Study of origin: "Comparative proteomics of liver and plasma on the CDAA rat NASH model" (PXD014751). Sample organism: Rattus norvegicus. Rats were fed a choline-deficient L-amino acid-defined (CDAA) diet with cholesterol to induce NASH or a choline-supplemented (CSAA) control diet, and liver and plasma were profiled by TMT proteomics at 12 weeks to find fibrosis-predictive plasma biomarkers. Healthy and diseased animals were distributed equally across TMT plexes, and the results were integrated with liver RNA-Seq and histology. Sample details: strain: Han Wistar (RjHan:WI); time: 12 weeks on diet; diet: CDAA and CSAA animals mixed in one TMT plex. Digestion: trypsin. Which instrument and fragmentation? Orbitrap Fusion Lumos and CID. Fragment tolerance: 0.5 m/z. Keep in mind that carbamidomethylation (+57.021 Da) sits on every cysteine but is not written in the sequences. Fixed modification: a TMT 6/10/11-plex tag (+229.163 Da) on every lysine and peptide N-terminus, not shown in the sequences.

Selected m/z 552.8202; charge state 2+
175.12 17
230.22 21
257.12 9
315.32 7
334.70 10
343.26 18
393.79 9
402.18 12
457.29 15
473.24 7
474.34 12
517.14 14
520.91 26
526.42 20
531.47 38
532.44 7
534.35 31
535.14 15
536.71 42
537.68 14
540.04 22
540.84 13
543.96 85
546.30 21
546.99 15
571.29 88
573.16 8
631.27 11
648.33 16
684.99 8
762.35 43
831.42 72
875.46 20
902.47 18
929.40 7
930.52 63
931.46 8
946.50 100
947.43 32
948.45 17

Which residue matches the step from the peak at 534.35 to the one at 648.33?
Difference 113.98, in line with asparagine (N) (residue mass 114.04).

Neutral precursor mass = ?
Multiplying (m/z − 1.00728) by 2 gives a neutral mass of 1103.626 Da.

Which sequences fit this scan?
LNNPYVR
Reliability: secure
Close rivals: none

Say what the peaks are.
{"y1": 175.12, "y2-NH3": 257.12, "a1": 315.32, "b1": 343.26, "b2": 457.29, "y4": 534.35, "precursor-H2O++": 543.96, "b3": 571.29, "y5-NH3": 631.27, "y5": 648.33, "y6": 762.35, "b5": 831.42, "b6": 930.52, "b6 13C": 931.46}

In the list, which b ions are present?
b1, b2, b3, b5 and b6.

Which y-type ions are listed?
y1, y4, y5 and y6.